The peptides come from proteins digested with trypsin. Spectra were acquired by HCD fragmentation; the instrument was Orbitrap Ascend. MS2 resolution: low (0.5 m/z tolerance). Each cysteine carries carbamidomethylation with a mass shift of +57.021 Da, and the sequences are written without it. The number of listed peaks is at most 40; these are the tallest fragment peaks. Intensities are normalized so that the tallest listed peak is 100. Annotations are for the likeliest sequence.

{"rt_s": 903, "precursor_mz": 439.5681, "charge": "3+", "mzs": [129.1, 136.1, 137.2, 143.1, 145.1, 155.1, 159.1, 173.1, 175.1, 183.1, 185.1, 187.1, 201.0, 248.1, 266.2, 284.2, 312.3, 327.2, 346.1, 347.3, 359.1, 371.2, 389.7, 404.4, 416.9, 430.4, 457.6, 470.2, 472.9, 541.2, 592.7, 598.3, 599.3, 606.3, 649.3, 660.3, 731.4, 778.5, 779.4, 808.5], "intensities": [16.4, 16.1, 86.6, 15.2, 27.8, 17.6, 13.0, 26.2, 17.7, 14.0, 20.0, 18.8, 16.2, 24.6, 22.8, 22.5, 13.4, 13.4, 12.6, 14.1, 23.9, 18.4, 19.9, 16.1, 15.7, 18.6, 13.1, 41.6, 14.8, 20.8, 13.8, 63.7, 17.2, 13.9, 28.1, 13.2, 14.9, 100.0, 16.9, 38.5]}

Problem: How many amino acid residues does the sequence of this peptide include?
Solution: The peptide has 13 residues.

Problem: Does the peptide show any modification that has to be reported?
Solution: Yes. Reportable: a heavy SILAC label on K5 and a heavy SILAC label on R13.

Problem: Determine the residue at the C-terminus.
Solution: That is arginine (R).

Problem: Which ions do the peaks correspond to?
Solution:
185.1 y1 +R(+10)
327.2 y3 +AA
778.5 y8
389.7 y8^2+
173.1 b2 +TA
347.3 b7^2+
155.1 b2-H2O
145.1 a2
779.4 y8 iso1

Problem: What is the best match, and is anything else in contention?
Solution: TATEK(+8)PGPAEAAR(+10)
Confidence: near certain, 98%

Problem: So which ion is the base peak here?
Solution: The ion observed at m/z 778.5 is y8. It represents the last 8 residues (PGPAEAAR), charge 1+.